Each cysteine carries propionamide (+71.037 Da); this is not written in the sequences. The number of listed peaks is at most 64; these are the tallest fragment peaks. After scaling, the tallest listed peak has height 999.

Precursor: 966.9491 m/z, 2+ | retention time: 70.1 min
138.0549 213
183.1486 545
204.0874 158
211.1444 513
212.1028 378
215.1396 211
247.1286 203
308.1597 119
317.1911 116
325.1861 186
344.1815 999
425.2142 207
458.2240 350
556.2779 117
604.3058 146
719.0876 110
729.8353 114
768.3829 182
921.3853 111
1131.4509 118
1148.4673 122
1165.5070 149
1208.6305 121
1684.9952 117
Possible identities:
* TLFNQWM[Oxidation]NNPNVNPID (confidence 0.80)
* TLFNQW[Oxidation]MNNPNVNPID (confidence 0.10)
The doubt is over which residue is modified.
Species: Bos taurus
Marked peaks, assuming the first:
- y3+, 344.1815
- internal PI-CO, 183.1486
- internal PI, 211.1444
- internal NP, 212.1028
- y4+, 458.2240
- b2+, 215.1396
- internal NPNV, 425.2142
- y2+, 247.1286
- internal NPI, 325.1861
- y7+, 768.3829
- b9+, 1165.5070
- b5+, 604.3058

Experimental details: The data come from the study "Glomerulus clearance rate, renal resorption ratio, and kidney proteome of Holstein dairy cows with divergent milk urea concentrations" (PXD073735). Sample species: Bos taurus. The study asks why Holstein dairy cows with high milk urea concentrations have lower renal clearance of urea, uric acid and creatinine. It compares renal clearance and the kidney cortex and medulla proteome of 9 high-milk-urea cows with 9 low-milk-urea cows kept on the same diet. Peptides were produced with trypsin as the protease. MS used: Q Exactive HF.